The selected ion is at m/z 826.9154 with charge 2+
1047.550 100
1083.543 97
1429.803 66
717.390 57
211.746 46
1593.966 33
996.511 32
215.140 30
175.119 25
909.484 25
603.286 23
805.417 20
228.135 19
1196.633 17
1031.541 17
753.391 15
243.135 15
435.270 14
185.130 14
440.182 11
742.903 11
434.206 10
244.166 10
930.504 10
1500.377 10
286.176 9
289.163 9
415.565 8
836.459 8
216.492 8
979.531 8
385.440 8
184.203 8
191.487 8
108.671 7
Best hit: GAVDNLSSGVTTYVNR
How sure: confident, 99%
Elemental formula: C69H113N21O26
Monoisotopic mass: 1651.8166 Da
Error: -0.2 ppm
Matched intensity: 31%
Protein match: Iron-sulfur cluster assembly protein SufD (sufD, O32165)
Species: Bacillus subtilis
Marked peaks:
175.119 y1
228.135 b3
289.163 y2
440.182 b5-NH3
753.391 y6
909.484 y8
996.511 y9
1083.543 y10
1196.633 y11

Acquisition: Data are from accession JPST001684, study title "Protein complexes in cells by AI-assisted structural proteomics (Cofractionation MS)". The sample was obtained from Bacillus subtilis subsp. subtilis str. 168. Recorded for this sample: strain: 168. The protease here was trypsin. Which instrument? Q Exactive.